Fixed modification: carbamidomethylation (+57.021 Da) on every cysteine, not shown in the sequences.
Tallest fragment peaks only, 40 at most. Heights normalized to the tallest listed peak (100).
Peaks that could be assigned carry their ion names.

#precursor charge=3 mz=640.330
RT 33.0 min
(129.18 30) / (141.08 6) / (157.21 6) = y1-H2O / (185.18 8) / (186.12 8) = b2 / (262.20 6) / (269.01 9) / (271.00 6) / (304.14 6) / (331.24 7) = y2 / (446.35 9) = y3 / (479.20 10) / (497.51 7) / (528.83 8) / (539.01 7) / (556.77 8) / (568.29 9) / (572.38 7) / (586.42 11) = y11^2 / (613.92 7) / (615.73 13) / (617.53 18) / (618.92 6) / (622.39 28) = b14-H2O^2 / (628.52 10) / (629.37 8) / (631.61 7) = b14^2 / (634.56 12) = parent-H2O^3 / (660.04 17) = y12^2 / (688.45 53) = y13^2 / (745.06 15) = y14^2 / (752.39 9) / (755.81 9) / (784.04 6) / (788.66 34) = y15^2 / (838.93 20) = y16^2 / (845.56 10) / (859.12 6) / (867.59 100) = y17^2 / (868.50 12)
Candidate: GKGTSIGFGASVQAPDDRR (99%)
Calculated monoisotopic mass: 1917.9657 Da
Matched intensity: 58%
Cleavages seen: 10 of 18
Source protein: ATP-dependent Clp protease ATP-binding subunit ClpX (clpX, A9W5F6)
Measured neutral mass: 1917.968 Da
Order not shown by the fragments: G1-K2, G9-A14, P15-D16

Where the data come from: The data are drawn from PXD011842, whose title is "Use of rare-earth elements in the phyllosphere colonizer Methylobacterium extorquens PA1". In terms of species, the sample is from Methylorubrum extorquens PA1. Enzyme: trypsin. Fragmentation: HCD; instrument: Orbitrap Fusion. Fragments were measured at unit resolution, so match them within 0.5 m/z.